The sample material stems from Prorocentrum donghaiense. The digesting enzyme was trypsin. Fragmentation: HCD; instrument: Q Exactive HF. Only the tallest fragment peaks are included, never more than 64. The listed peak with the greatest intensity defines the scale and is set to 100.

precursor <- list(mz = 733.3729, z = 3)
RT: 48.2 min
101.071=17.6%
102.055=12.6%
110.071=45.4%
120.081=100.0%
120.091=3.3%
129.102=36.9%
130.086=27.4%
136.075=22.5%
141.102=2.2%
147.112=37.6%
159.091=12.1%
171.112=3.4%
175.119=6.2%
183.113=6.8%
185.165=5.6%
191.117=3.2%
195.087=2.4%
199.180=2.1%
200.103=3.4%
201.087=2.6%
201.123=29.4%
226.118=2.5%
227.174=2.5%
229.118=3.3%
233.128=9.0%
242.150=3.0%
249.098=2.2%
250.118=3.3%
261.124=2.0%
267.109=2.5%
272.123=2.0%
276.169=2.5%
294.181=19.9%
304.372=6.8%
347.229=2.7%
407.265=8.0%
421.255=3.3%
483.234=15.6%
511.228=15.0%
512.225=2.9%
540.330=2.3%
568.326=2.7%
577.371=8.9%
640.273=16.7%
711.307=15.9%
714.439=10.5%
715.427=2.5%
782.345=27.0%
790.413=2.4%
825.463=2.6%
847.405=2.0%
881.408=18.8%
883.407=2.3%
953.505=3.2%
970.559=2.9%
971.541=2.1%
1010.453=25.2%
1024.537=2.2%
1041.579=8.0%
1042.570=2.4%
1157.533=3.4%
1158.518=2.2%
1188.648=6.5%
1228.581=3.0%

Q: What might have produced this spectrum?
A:
#1 [-17.0265]-QVYHEAAVEFAQQHGLLFK [confident]

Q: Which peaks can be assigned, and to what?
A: [(101.071, "imm Q"), (102.055, "imm E"), (110.071, "imm H"), (120.081, "imm F"), (129.102, "y1-H2O+"), (130.086, "y1-NH3+"), (136.075, "imm Y"), (147.112, "y1+"), (171.112, "int. AV"), (183.113, "a2+"), (195.087, "int. HG"), (199.180, "int. LL-CO"), (200.103, "int. AQ"), (201.087, "int. EA"), (201.123, "int. VE-CO"), (227.174, "int. LL"), (229.118, "int. VE"), (242.150, "int. AAV"), (249.098, "int. HE-H2O"), (267.109, "int. HE"), (272.123, "int. EAA"), (276.169, "y2-H2O+"), (294.181, "y2+"), (407.265, "y3+"), (421.255, "int. HGLL"), (483.234, "a4+"), (511.228, "b4+"), (577.371, "y5+"), (640.273, "b5+"), (711.307, "b6+"), (714.439, "y6+"), (782.345, "b7+"), (825.463, "y7-NH3+"), (881.408, "b8+"), (953.505, "y8-NH3+"), (1010.453, "b9+"), (1041.579, "y9+"), (1157.533, "b10+"), (1188.648, "y10+")]

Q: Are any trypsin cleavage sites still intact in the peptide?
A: Zero missed sites.

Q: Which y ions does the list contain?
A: y1, y2, y3, y5, y6, y9 and y10.

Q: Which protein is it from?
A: Uncharacterized protein (PCOR1329_LOCUS603, A0ABN9PCI0, Prorocentrum cordatum), residues 68 to 86.

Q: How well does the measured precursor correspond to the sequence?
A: Error in ppm: +0.6 (calculated m/z 733.3725).